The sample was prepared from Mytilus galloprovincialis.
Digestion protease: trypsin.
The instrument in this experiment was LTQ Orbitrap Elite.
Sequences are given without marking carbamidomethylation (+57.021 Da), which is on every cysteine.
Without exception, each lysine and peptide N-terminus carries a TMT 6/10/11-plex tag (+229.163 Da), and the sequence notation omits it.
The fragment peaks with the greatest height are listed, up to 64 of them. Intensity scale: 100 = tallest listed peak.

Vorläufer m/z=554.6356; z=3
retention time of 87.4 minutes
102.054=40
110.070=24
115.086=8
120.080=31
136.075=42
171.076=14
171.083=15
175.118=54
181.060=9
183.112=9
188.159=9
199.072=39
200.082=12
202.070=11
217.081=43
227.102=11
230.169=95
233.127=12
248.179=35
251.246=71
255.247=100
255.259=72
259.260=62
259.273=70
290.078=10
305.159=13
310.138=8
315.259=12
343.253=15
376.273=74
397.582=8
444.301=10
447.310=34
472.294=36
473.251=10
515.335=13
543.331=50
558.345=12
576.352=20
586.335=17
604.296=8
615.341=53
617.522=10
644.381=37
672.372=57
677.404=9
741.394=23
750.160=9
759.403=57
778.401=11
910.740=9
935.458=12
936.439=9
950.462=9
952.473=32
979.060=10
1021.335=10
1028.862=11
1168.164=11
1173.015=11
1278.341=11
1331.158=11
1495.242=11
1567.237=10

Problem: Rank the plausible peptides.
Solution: LEAESPETEAK
Estimated confidence: 0.99

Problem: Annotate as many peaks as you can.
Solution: 376.27 is y1, 447.31 is y2, 576.35 is y3, 677.40 is y4, 343.25 is b1, 472.29 is b2, 543.33 is b3, 672.37 is b4, 759.40 is b5, 558.35 is y3-H2O, 741.39 is b5-H2O, 315.26 is a1, 444.30 is a2, 515.34 is a3, 644.38 is a4, 102.05 is immonium E, 230.17 is whole tag